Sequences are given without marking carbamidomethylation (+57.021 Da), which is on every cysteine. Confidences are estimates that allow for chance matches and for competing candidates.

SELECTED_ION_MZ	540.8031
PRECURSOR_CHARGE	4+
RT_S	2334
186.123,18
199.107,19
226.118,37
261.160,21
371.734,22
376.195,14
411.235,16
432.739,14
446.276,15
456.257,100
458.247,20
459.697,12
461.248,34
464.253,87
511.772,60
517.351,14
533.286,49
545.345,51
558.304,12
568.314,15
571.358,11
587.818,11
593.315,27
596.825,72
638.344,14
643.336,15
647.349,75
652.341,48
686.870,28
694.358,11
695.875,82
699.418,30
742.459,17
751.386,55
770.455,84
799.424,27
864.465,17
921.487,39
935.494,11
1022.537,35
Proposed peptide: GKFLVPGAPTGLTGLGTHPSPR
Confidence: confident
Formula: C98H158N28O27
Precursor error: -0.8 ppm
Explained intensity: 84%
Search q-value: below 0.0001
Observed mass: 2159.183 Da
Assigned peaks: y4+ = 456.257, y5+ = 593.315, y6+ = 694.358, y7+ = 751.386, y7++ = 376.195, y8+ = 864.465, y8++ = 432.739, y9+ = 921.487, y9++ = 461.248, y10+ = 1022.537, y10++ = 511.772, y11++ = 568.314, y12++ = 596.825, y13++ = 647.349, y14++ = 695.875, y14+++ = 464.253, b2+ = 186.123, b4+ = 446.276, b5+ = 545.345, b7+ = 699.418, b8+ = 770.455, y12-H2O++ = 587.818, y13-H2O++ = 638.344, y14-H2O++ = 686.870, y17-H2O++ = 799.424, a5+ = 517.351, a8+ = 742.459, internal PT = 199.107, internal PGA = 226.118, internal FL = 261.160

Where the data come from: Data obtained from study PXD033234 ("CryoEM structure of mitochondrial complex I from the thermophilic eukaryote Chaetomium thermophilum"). Species sampled: Thermochaetoides thermophila. Sample conditions: material: purified mitochondrial complex I. Proteolysis was carried out with trypsin. Acquisition: HCD on Orbitrap Fusion Lumos.